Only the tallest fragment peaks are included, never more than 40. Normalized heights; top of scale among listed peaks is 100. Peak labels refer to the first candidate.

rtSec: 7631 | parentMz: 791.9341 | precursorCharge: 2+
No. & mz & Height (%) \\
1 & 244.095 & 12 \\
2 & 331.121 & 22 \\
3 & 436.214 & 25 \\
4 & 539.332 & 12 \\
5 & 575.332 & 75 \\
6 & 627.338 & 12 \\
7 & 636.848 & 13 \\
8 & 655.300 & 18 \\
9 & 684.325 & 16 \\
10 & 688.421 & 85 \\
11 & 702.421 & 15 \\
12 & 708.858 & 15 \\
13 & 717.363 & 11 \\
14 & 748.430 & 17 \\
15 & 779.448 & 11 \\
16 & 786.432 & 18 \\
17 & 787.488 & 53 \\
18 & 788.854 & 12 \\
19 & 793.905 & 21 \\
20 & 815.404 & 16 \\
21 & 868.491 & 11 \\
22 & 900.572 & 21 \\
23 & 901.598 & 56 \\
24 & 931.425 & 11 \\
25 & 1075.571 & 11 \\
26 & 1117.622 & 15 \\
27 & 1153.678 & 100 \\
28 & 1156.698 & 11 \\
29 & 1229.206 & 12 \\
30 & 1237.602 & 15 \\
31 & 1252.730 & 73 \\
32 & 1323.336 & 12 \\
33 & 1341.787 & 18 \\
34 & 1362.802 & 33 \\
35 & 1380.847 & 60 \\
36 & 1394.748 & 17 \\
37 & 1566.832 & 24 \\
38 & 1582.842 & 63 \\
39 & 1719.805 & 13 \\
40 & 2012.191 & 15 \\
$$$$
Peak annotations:
ion	m/z
y5	575.33
y6 +L	688.42
y7 +V	787.49
y8 +L	900.57
y11 +N(-nh3)GV	1153.68
y12 +V	1252.73
y14 2+ +DQ	748.43
b3 +SDQ	331.12
y13-H2O	1362.80
Sequence: SDQVN(-nh3)GVLVLSLLDK
Confidence in the match: 70%
Observed mass: 1581.854 Da

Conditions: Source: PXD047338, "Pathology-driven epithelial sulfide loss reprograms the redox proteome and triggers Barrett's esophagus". Taxon: Homo sapiens. The study examines protein persulfidation and total proteome changes in esophageal epithelium across healthy squamous, reflux-exposed (GERD) and metaplastic (Barrett's esophagus) tissue from patients. Experimental models altering hydrogen sulfide levels are also used. The sample: material: esophageal biopsy. Enzyme: trypsin. The peptides were measured on timsTOF Pro 2.